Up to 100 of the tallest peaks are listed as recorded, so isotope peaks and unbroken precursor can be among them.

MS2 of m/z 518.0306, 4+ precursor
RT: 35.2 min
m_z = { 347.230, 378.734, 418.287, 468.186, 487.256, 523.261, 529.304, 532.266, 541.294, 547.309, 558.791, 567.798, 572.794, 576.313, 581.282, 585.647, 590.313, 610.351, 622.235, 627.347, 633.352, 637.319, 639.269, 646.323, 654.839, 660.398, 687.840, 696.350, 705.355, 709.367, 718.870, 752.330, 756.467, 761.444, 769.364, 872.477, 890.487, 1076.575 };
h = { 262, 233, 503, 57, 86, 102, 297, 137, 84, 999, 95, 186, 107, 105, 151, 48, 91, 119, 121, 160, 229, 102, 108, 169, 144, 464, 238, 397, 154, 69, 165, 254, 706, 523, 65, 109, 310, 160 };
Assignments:
347.230 y3 +LSK
547.309 y5 +EA
660.398 y6 +L
761.444 y7 +T
890.487 y8 +E
1076.575 y10 +SV
633.352 y18+++
752.330 b8
590.313 b12++
654.839 b13++ +E
705.355 b14++ +T
529.304 y5-H2O
872.477 y8-H2O
622.235 b7-NH3
532.266 b11-NH3++
646.323 b13-NH3++
696.350 b14-H2O++
Shortlist: {"GNAGSHDLKLSVETLEALSK": "probable, 90%"}
Elemental formula: C88H149N25O32
Precursor error: +6.4 ppm
Share of listed intensity explained: 58%
Bond coverage: 8 of 19

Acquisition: Taxon: Arabidopsis thaliana. Recorded for this sample: strain: Col-0; time: 2.5 weeks growth; medium: soil, 16 hour photoperiod. Protease for the digest: trypsin. Analysis was carried out on Q Exactive.